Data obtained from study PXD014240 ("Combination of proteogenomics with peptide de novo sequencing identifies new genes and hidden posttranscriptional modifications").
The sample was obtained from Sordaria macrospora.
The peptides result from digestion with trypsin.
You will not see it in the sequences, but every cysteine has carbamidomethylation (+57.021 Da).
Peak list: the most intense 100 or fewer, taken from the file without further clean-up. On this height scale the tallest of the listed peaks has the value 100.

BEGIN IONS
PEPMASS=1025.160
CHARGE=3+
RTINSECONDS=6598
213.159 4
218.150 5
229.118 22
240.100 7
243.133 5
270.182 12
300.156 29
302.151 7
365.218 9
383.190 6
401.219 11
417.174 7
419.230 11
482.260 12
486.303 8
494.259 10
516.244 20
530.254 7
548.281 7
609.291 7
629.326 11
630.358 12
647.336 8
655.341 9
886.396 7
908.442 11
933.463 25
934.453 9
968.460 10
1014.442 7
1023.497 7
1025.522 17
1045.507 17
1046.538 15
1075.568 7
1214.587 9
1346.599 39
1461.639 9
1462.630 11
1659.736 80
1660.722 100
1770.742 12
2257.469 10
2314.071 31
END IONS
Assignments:
213.159 VI internal
218.150 y2
229.118 b2
243.133 LE internal
270.182 VIG internal
300.156 b3
365.218 y3
419.230 AFTV internal
494.259 y4
530.254 b5-H2O
548.281 b5
609.291 y5
629.326 b6-H2O
647.336 b6
908.442 y7
1014.442 y17-NH3^2+
1045.507 y8
1346.599 y11
1461.639 y12
1659.736 y14
1770.742 y15-NH3
2314.071 y20
Best hit: LDAFTVIGVLEQQPTDGEDHWLDEFAK
Assignment confidence: 0.90
Molecular formula: C139H205N33O46 | Share of listed intensity explained: 52% | Source protein: BTB domain-containing protein (SMACR_07310, A0A8S8ZHR1) | Residues: 197-223 | Residues the ladder does not order: L1-D2, F4-T5, G8-Q13, P14-T15, G17-D19, W21-L22, A26-K27